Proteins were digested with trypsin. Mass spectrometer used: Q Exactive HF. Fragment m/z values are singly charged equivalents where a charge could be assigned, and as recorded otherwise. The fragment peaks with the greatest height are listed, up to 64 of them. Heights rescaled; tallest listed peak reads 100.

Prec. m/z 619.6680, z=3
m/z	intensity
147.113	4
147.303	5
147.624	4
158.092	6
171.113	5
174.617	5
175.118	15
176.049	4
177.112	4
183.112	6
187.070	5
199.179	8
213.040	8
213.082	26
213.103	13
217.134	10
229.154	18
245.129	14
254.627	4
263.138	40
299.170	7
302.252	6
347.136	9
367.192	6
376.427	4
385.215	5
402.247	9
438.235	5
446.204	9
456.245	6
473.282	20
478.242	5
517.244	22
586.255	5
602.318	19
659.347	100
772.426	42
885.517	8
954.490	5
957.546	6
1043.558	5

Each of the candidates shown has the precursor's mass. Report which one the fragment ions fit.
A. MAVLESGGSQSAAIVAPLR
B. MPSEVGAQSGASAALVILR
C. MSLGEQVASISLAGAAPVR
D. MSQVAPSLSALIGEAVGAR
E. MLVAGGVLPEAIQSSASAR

Chosen: D (MSQVAPSLSALIGEAVGAR). Matched b and y ions by option: 1 for A, 1 for B, 1 for C, 10 for D and 2 for E.

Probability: 99%
Fragment annotation:
175.118	y1+
402.247	y4+
473.282	y5+
602.318	y6+
659.347	y7+
772.426	y8+
885.517	y9+
347.136	b3+
446.204	b4+
517.244	b5+
158.092	y1-NH3+
385.215	y4-NH3+
954.490	b10-H2O+
171.113	int. VA
187.070	int. GE
299.170	int. QVA
456.245	int. PSLSA